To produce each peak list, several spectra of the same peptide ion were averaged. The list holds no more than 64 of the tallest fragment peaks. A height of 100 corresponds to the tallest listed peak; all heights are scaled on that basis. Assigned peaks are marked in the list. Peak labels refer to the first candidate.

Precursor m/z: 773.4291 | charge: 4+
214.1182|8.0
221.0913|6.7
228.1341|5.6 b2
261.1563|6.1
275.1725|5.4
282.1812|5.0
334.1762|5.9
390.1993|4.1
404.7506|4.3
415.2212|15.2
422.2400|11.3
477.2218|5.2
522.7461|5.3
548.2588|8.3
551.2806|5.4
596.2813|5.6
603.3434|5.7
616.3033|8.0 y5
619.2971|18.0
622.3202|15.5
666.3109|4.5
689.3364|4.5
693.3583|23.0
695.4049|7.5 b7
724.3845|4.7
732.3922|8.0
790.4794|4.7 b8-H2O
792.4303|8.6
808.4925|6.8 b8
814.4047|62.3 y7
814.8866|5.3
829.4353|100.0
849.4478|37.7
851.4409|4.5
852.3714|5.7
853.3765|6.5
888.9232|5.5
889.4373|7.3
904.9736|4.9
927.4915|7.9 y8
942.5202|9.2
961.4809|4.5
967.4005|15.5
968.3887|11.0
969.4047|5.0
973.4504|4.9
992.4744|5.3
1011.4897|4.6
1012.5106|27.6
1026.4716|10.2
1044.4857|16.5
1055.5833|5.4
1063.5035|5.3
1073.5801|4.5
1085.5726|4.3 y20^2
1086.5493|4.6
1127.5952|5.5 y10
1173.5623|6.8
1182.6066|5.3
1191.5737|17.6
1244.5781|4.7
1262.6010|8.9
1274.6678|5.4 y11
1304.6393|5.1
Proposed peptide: QVSAPLVLIVVNNNGGQIFSLLPTPQSER [90%]
Theoretical neutral mass: 3089.6873 Da
Bonds covered: 9 of 28
Protein: 2-succinyl-5-enolpyruvyl-6-hydroxy-3-cyclohexene-1-carboxylate synthase (menD, P17109)
Residues: 457-485
Taxon: Escherichia coli

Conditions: Sample: Escherichia coli. Tandem mass spectra were obtained by HCD.